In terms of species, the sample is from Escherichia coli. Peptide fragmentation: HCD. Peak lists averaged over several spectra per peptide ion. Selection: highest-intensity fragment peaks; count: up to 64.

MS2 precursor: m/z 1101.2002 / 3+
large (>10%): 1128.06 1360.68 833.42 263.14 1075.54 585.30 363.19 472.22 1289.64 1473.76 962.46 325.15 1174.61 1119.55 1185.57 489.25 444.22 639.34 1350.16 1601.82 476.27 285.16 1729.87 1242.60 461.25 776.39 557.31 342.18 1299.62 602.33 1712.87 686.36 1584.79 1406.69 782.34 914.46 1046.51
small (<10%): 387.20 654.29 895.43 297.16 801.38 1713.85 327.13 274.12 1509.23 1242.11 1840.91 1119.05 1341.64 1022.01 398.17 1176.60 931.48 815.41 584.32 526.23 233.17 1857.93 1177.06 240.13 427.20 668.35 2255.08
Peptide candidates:
1. GN(deam)LGFLTDLDPDNAQQQLADVLEGHYISEK	65%
2. GNLGFLTDLDPDN(deam)AQQQLADVLEGHYISEK	35%
Source protein: NAD kinase (nadK, P0A7B3) | Position in protein: 96-125 | Organism: Escherichia coli
Ion assignments, taking the likeliest candidate: b4-H2O = 325.15, internal PDN = 327.13, y3 = 363.19, internal PDNA = 398.17, b5-H2O = 472.22, y4 = 476.27, internal PDNAQ = 526.23, b6-H2O = 585.30, y5 = 639.34, internal PDNAQQ = 654.29, b7-H2O = 686.36, y6 = 776.39, y7-H2O = 815.41, y7 = 833.42, b9-H2O = 914.46, y8 = 962.46, y18++ = 1022.01, y9 = 1075.54, y20-H2O++ = 1119.05, y20-NH3++ = 1119.55, y20++ = 1128.06, y10 = 1174.61, y21-NH3++ = 1177.06, y21++ = 1185.57, y22++ = 1242.11, y22++ M+1 = 1242.60, y11 = 1289.64, y23++ = 1299.62, y24-NH3++ = 1341.64, y24++ = 1350.16, y12 = 1360.68, y25++ = 1406.69, y13 = 1473.76, y14-NH3 = 1584.79, y14 = 1601.82, y15-NH3 = 1712.87, y15-NH3 M+1 = 1713.85, y15 = 1729.87, y16-NH3 = 1840.91, y16 = 1857.93, y20 = 2255.08